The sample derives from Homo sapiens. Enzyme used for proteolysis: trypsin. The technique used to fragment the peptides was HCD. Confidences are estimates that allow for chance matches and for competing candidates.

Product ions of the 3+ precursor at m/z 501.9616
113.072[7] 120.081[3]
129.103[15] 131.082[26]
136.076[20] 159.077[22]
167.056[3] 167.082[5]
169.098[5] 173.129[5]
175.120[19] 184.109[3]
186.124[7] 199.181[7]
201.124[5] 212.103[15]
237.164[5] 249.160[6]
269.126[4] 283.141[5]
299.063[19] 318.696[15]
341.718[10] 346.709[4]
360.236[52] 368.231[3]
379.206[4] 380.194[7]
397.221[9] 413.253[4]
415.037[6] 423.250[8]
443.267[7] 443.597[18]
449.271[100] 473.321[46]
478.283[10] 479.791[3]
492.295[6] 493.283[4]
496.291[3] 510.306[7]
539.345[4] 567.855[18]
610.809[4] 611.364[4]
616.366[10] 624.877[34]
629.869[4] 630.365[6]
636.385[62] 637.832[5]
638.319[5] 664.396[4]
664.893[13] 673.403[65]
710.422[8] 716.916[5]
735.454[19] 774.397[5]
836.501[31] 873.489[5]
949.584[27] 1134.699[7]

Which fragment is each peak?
{"a2": 131.08, "imm(Y)": 136.08, "b2": 159.08, "int(TV-CO)": 173.13, "y1": 175.12, "int(PN-CO)": 184.11, "int(GK)": 186.12, "int(TV)": 201.12, "int(PN)": 212.10, "y4 2+": 237.16, "int(PNG)": 269.13, "y5 2+": 318.70, "y3": 360.24, "y6 2+": 368.23, "int(PNGK)": 397.22, "int(NGKL)": 413.25, "y12 3+": 449.27, "y4": 473.32, "y13 3+": 478.28, "prec-NH3 3+": 496.29, "int(PNGKL)": 510.31, "y9 2+": 539.35, "y10 2+": 567.86, "y11-NH3 2+": 616.37, "y11 2+": 624.88, "y5": 636.39, "y12-H2O 2+": 664.40, "y12-NH3 2+": 664.89, "y12 2+": 673.40, "y13 2+": 716.92, "y6": 735.45, "y7": 836.50, "y8": 949.58, "y10": 1134.70}

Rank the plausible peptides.
ASPNGKLTVYLGKR
Confidence: 99%